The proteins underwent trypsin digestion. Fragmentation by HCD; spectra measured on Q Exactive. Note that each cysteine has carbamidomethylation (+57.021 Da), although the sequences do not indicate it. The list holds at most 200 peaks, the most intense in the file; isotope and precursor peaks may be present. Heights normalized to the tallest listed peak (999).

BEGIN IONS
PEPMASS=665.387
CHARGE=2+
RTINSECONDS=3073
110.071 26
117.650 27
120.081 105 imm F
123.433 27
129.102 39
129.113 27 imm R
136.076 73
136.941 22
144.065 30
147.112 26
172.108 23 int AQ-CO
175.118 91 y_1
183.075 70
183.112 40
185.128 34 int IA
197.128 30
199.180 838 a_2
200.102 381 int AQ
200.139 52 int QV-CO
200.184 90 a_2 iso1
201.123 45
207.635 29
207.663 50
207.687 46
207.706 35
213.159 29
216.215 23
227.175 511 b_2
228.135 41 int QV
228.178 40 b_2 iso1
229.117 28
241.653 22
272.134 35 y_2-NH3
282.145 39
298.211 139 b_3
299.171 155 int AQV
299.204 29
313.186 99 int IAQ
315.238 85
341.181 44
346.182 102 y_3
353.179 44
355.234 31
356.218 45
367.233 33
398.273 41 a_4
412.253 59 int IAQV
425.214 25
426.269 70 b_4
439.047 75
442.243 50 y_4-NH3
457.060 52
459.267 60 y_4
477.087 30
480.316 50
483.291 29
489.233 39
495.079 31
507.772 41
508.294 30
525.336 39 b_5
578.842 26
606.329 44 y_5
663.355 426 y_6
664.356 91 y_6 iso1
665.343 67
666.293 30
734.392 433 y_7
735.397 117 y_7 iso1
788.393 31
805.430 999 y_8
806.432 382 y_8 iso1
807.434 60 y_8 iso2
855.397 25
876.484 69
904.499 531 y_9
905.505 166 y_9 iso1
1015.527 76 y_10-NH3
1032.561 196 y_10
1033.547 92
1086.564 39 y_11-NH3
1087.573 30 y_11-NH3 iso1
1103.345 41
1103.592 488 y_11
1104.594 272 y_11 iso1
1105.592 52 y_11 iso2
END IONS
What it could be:
1. LIAQVAAGFLGNR - secure, 99%
Chemical formula: C60H100N18O16
Explained intensity: 80%
Observed mass: 1328.759 Da